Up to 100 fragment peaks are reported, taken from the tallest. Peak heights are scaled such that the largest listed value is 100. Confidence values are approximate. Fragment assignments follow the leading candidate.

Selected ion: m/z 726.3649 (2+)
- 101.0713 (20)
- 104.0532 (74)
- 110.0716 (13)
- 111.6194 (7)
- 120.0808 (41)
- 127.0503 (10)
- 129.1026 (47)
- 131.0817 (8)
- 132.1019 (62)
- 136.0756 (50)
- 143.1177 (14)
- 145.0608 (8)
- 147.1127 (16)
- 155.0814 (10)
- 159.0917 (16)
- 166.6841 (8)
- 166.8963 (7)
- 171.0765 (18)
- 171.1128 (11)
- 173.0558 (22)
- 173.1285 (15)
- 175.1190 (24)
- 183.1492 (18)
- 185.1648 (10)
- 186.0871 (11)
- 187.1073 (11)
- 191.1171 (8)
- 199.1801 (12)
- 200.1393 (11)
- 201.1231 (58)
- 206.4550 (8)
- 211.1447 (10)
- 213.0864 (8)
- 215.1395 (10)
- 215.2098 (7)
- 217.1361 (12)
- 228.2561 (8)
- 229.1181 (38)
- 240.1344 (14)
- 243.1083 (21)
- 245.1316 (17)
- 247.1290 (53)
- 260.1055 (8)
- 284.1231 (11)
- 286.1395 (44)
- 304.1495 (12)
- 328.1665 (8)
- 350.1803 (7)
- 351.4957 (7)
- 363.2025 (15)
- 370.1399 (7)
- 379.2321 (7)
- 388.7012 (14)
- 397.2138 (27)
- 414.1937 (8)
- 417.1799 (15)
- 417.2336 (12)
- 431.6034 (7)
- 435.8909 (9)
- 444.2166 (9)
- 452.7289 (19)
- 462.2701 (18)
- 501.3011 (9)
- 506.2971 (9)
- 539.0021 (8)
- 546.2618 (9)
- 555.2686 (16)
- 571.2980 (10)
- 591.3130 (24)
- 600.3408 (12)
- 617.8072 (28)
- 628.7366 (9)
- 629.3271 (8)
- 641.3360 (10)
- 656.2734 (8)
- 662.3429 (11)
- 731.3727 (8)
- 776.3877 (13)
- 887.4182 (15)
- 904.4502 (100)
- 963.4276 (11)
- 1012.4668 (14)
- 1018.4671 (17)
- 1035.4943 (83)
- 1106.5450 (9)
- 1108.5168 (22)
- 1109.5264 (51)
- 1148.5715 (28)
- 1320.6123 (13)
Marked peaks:
132.1019  y1
247.1290  y2
304.1495  y3
417.2336  y4
200.1393  b2
363.2025  b3
462.2701  b4
591.3130  b5
662.3429  b6
776.3877  b7
388.7012  b7++
904.4502  b8
452.7289  b8++
1035.4943  b9
1148.5715  b10
1320.6123  b12
229.1181  y2-H2O
286.1395  y3-H2O
887.4182  b8-NH3
444.2166  b8-NH3++
1018.4671  b9-NH3
143.1177  int(LG-CO)
145.0608  int(GD-CO)
171.1128  int(LG)
173.0558  int(GD)
186.0871  int(AN)
217.1361  int(ML-CO)
243.1083  int(NQ)
245.1316  int(ML)
260.1055  int(QM)
417.1799  int(MLGD)
101.0713  immonium Q
104.0532  immonium M
136.0756  immonium Y
Peptide: KAYVEANQMLGDL
Certainty: firm
Next best: none
Chemical formula: C63H102N16O21S; Monoisotopic mass: 1450.7126 Da; Protein match: Pyruvate carboxylase, mitochondrial (PC, P11498); Location: 892-904; Termini: one end was not made by the enzyme; Residues the ladder does not order: K1-A2

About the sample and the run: Sample species: Homo sapiens. Conditions of this sample: material: brain; extract: sarkosyl-insoluble fraction; clinical group: Parkinson's disease; method: label-free LC-MS/MS, Q Exactive Plus. The digestion used trypsin. Peptide fragmentation: HCD.